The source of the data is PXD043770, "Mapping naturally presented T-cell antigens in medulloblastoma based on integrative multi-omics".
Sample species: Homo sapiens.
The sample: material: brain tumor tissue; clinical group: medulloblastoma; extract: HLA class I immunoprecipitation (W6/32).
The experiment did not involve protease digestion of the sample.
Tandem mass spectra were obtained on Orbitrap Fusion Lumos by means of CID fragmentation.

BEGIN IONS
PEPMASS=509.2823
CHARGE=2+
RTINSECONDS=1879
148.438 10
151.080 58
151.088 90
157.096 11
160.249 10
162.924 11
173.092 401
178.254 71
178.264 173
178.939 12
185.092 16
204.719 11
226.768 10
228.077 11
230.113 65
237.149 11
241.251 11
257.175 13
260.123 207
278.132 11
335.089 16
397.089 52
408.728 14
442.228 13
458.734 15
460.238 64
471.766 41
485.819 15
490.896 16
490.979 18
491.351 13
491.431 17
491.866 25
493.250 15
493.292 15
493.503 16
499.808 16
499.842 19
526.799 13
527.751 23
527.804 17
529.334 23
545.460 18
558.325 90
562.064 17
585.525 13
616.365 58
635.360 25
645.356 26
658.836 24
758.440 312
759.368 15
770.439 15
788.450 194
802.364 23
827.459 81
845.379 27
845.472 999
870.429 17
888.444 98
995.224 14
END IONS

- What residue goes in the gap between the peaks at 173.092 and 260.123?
  For a gap of 87.031, the match is serine (S), with residue mass 87.032.

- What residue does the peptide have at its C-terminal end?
  G, that is, glycine.

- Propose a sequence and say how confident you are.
  TQKSLSLSPG (prob. 0.99)

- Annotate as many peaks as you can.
  845.47 b8, 173.09 y2, 758.44 b7, 260.12 y3, 788.45 y8, 558.33 b5, 827.46 b8-18, 230.11 b2, 460.24 y5, 471.77 b9(2+), 645.36 b6, 185.09 SP internal, 770.44 y8-18, 442.23 y5-18, 157.10 SP-28 internal